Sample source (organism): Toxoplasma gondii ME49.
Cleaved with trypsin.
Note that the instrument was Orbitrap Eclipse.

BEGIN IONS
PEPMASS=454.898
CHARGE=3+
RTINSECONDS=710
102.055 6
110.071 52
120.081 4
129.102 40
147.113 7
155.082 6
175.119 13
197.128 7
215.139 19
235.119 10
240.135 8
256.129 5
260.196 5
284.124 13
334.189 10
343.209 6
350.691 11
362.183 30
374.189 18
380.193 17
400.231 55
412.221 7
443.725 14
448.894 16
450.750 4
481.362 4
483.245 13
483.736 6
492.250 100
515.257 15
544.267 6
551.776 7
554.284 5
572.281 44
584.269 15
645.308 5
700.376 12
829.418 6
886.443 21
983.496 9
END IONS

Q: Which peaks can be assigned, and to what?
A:
mz,ion
175.119,y(1)
343.209,y(3)
400.231,y(4)
515.257,y(5)
572.281,y(6)
700.376,y(7)
350.691,y(7)²⁺
829.418,y(8)
886.443,y(9)
443.725,y(9)²⁺
983.496,y(10)
492.250,y(10)²⁺
374.189,y(11)³⁺
380.193,b(3)
483.245,y(10)-H2O²⁺
483.736,y(10)-NH3²⁺
551.776,y(11)-H2O²⁺
362.183,b(3)-H2O
645.308,b(6)-H2O
102.055,a(1)
215.139,a(2)
448.894,p-H2O³⁺
155.082,internal PG
235.119,internal HP
284.124,internal PGE
412.221,internal PGEK
584.269,internal PGEKGD
110.071,immonium H

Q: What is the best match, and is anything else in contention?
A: ELHPGEKGDGPAR
Probability correct: 99%
Competing matches: -